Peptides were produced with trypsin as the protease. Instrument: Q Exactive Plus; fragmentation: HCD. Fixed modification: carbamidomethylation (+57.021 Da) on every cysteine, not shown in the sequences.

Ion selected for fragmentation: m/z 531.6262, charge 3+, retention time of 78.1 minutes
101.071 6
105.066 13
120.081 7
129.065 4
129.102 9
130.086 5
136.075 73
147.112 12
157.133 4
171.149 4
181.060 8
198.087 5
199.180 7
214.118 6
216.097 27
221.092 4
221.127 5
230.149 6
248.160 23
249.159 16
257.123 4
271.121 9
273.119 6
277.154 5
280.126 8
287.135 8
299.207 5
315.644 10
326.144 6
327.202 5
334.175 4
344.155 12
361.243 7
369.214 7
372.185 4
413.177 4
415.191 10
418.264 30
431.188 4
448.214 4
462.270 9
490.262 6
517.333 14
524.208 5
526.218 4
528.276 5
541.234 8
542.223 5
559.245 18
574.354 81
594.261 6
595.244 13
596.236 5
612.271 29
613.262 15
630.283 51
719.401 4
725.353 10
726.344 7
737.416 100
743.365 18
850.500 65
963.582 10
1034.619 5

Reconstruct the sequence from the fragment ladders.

With a charge of 3+, the precursor at m/z 531.6262 amounts to 1591.857 Da as a neutral molecule.

y ladder (C-terminus first), start = water + proton (19.018):
y1 147.112: +128.094 = K
y2 248.160: +101.048 = T
y3 361.243: +113.083 = L/I
y4 418.264: +57.021 = G
y5 517.333: +99.069 = V
y6 574.354: +57.021 = G
y7 737.416: +163.062 = Y
y8 850.500: +113.084 = L/I
y9 963.582: +113.082 = L/I
y10 1034.619: +71.037 = A
Remaining mass between the last y ion and MH+: 558.25 = residues left unassigned

b series, N-terminal end first, starting from the mass of a proton (1.007):
b2 216.097: +215.090 = a gap that may be N + T, or Q + S (this step gives no order)
b3 273.119: +57.022 = G
b4 344.155: +71.036 = A
b5 431.188: +87.033 = S
b6 559.245: +128.057 = Q
b7 630.283: +71.038 = A
b8 743.365: +113.082 = L/I

These steps get as far as (215.090 Da)GASQALLYGVGLTK, leaving the gaps open. Mass does not tell L from I, so L stands for either.

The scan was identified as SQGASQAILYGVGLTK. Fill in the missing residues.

The gap of 215.090 is SQ, calculated 215.091.
The peptide's calculated mass is 1591.857 Da.

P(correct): 0.99
Peak labels: y1 147.11, y2 248.16, y3 361.24, y4 418.26, y5 517.33, y6 574.35, y7 737.42, y7++ 369.21, y8 850.50, y9 963.58, y10 1034.62, b2 216.10, b3 273.12, b4 344.16, b5 431.19, b6 559.25, b7 630.28, b8 743.37, y1-H2O 129.10, y1-NH3 130.09, y2-H2O 230.15, y7-H2O 719.40, b2-H2O 198.09, b4-H2O 326.14, b5-H2O 413.18, b6-H2O 541.23, b6-NH3 542.22, b7-H2O 612.27, b8-H2O 725.35, b8-NH3 726.34, int(GA) 129.07, int(GVG) 214.12, int(YG) 221.09, int(LY-CO) 249.16, int(QGA) 257.12, int(LY) 277.15, int(ASQ) 287.14, int(GVGL) 327.20, int(LYG) 334.18, Imm-Q 101.07, Imm-Y 136.08